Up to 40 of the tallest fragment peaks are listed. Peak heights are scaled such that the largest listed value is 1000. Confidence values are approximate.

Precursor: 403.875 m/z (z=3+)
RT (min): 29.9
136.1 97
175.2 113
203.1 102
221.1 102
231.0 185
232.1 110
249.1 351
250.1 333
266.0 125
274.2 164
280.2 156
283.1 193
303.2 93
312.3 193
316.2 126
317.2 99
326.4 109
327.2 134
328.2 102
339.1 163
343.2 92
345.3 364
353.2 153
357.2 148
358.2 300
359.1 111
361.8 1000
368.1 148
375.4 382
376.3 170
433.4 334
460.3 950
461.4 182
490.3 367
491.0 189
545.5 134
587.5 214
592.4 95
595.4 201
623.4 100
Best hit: TEKDIYDAVR (0.99)
Modifications: none
Molecular formula: C52H84N14O19
Calculated monoisotopic mass: 1208.6037 Da
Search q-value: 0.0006
Order taken from the database: T1-E2, K3-I5
Assigned peaks:
460.3,y4
490.3,y8 2+
345.3,y3
433.4,b7 2+
312.3,y5 2+
461.4,y4 iso1
274.2,y2
327.2,y3-H2O or y8 3+
175.2,y1
623.4,y5
136.1,imm Y

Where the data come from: The material is from Trypanosoma cruzi Dm28c. Sample details: strain: Dm28c; treatment: pull-down bait TceIF4AIII. Digested with trypsin. What were the spectra measured on? LTQ Orbitrap XL ETD. Low-resolution MS/MS; allow 0.5 m/z on fragment masses.